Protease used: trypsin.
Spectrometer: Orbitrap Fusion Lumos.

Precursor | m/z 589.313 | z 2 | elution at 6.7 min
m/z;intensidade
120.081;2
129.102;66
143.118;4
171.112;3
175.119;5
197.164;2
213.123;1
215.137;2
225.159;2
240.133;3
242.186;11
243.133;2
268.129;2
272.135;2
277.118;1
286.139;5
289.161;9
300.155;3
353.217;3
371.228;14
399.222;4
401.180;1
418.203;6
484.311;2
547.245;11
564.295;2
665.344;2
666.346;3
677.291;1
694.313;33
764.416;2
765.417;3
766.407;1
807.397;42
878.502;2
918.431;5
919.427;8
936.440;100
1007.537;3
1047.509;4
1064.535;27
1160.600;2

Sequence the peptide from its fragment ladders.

A neutral mass of 1176.611 Da follows from the precursor at m/z 589.313 with charge 2+.

y ladder as read from the C-terminus, with water plus a proton (19.018) as the base:
y1 175.119: +156.101 = R
y2 289.161: +114.042 = N
y3 418.203: +129.042 = E
y4 547.245: +129.042 = E
y5 694.313: +147.068 = F
y6 807.397: +113.084 = L/I
y7 936.440: +129.043 = E
y8 1064.535: +128.095 = K
Subtract the last y ion from the whole peptide (MH+): 113.08 = L/I

The b series goes from the N-terminus, and its starting value is a proton (1.007):
b2 242.186: +241.179 = a mass that would fit K + L/I
b3 371.228: +129.042 = E
b4 484.311: +113.083 = L/I

matched_peptide = LKELFEENR; calculated_mass = 1176.614 Da. The steps do not tell L from I, so the letters chosen there are not shown by the ladders.

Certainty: almost certain
Identified fragments: 120.081 imm(F) | 175.119 y1 | 215.137 EL-CO internal | 225.159 b2-NH3 | 242.186 b2 | 243.133 EL internal | 272.135 y2-NH3 | 277.118 FE internal | 289.161 y2 | 353.217 b3-H2O | 371.228 b3 | 401.180 y3-NH3 | 418.203 y3 | 484.311 b4 | 547.245 y4 | 677.291 y5-NH3 | 694.313 y5 | 807.397 y6 | 918.431 y7-H2O | 936.440 y7 | 1047.509 y8-NH3 | 1064.535 y8